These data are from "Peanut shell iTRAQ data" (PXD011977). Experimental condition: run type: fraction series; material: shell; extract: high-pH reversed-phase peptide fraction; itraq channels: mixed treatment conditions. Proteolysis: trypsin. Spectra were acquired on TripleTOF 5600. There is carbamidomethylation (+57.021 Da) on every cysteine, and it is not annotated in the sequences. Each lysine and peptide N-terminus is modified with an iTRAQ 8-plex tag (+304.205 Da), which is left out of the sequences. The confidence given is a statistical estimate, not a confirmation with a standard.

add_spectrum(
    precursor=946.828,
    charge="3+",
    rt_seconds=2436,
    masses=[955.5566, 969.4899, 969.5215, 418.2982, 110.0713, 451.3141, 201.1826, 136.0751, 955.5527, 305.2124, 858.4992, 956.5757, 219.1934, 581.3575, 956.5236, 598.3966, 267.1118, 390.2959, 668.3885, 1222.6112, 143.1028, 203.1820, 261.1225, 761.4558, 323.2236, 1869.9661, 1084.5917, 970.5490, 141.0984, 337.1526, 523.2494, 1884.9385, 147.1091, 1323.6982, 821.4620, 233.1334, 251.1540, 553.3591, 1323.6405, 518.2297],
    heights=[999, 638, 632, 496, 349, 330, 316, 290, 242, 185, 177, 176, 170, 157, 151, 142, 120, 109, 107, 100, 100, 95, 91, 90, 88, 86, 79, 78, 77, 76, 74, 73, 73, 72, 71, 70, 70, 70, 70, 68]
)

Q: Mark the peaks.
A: y1+ +K 451.3141, y2+ +F 598.3966, y3+ +Y 761.4558, y4+ +P 858.4992, y5+ +P 955.5566, y6+ +E 1084.5917, y13+ 1869.9661, b1+ +L 418.2982, b2+ +Y 581.3575, b3+ +S 668.3885, b5+ +WD 969.4899, b8-H2O+ 1222.6112, b9-H2O+ 1323.6405, a1+ 390.2959, a2+ 553.3591, internal-PY 261.1225, imm(H) 110.0713, imm(Y) 136.0751, whole tag 305.2124

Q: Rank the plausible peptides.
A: LYSWDPSSTYIHEPPYFK, 99%

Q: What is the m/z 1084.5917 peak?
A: m/z 1084.5917 is assigned as y6+, that is, the last 6 residues (EPPYFK), charge 1+.

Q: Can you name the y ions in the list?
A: y1, y2, y3, y4, y5, y6 and y13.

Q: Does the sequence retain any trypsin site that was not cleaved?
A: None.

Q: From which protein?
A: Aconitate hydratase (Ahy_A03g015651, A0A445E1C3), residues 725 to 742 (not unique: other genes encoding it, 1).